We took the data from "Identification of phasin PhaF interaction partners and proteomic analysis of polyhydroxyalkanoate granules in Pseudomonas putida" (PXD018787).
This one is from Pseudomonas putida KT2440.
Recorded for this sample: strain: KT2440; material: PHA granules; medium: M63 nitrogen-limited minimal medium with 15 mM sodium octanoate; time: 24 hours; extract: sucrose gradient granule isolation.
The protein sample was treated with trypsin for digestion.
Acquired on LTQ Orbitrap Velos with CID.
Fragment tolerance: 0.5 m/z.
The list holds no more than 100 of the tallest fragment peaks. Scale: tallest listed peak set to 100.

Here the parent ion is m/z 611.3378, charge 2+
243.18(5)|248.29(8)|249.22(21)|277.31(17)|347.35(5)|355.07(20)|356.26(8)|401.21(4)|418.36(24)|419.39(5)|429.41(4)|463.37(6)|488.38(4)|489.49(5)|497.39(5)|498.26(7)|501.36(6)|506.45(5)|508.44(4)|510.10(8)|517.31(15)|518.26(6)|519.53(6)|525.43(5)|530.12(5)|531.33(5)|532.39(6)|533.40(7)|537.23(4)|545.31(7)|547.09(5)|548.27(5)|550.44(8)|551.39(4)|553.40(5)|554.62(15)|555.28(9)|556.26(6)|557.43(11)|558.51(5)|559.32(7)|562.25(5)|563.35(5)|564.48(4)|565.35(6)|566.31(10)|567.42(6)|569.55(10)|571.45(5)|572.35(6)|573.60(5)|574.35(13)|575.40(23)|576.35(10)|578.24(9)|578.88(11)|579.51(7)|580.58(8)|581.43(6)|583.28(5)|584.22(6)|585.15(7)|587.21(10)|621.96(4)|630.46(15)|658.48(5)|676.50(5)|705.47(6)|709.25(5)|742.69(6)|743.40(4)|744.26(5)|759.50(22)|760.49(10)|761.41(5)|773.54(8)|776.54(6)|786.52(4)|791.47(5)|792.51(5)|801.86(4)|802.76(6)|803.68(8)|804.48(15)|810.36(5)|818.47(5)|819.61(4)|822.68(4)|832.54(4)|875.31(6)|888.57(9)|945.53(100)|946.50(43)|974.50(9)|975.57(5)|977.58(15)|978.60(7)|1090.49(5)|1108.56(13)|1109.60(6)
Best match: IYGEELVAVTK (99%)
Chemical formula: C56H92N12O18 | Mass error: -3.4 ppm | Bonds covered: 9 of 10 | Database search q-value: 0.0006 | Source protein: Ribosomal silencing factor RsfS (rsfS, Q88DL6) | Position in protein: 6-16 | Species: Pseudomonas putida | Order not fixed by the main ion series: T10-K11
Peak identities: 248.29 (y(2)), 249.22 (a(2)), 277.31 (b(2)), 347.35 (y(3)), 418.36 (y(4)), 419.39 (y(4) M+1), 463.37 (b(4)), 517.31 (y(5)), 518.26 (y(5) M+1), 574.35 (b(5)-H2O), 630.46 (y(6)), 705.47 (b(6)), 759.50 (y(7)), 760.49 (y(7) M+1), 786.52 (b(7)-H2O), 804.48 (b(7)), 888.57 (y(8)), 945.53 (y(9)), 946.50 (y(9) M+1), 974.50 (b(9)), 975.57 (b(9) M+1), 1108.56 (y(10)), 1109.60 (y(10) M+1)